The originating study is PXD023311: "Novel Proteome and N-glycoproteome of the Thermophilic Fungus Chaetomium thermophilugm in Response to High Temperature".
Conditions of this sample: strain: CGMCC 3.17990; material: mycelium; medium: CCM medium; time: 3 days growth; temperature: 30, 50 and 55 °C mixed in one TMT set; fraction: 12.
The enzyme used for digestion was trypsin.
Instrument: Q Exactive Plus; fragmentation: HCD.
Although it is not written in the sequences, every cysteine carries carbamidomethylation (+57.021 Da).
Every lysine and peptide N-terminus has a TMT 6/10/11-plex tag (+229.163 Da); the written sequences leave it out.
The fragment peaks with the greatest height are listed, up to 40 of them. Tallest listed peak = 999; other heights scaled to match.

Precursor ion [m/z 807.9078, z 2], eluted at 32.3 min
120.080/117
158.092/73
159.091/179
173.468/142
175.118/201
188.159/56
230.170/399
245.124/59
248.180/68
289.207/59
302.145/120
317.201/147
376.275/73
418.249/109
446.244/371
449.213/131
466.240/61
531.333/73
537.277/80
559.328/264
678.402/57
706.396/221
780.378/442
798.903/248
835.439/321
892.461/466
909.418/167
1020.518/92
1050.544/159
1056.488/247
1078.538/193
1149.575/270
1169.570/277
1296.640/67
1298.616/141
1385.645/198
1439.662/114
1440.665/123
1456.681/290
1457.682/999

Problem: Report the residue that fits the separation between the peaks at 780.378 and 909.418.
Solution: The residue matching the gap of 129.040 is glutamate (E), residue mass 129.043.

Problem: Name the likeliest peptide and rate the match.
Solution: SELFEGWAFGSR
Match confidence: 99%

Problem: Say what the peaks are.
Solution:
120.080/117 F immonium
158.092/73 y1-NH3+
159.091/179 W immonium
173.468/142 unknown
175.118/201 y1+
188.159/56 unknown
230.170/399 tag ion
245.124/59 y2-NH3+
248.180/68 unknown
289.207/59 a1+
302.145/120 y3-NH3+
317.201/147 b1+
376.275/73 unknown
418.249/109 a2+
446.244/371 b2+
449.213/131 y4-NH3+
466.240/61 y4+
531.333/73 a3+
537.277/80 y5+
559.328/264 b3+
678.402/57 a4+
706.396/221 b4+
780.378/442 y7+
798.903/248 precursor-H2O++
835.439/321 b5+
892.461/466 b6+
909.418/167 y8+
1020.518/92 unknown
1050.544/159 a7+
1056.488/247 y9+
1078.538/193 b7+
1149.575/270 b8+
1169.570/277 y10+
1296.640/67 b9+
1298.616/141 y11+
1385.645/198 unknown
1439.662/114 unknown
1440.665/123 unknown
1456.681/290 unknown
1457.682/999 unknown

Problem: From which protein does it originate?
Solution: Uncharacterized protein (CTHT_0070440, G0SHL3, Chaetomium thermophilum), residues 163 to 174.

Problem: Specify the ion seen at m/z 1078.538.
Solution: The peak at m/z 1078.538 comes from b7+, that is, the first 7 residues (SELFEGW), charge 1+.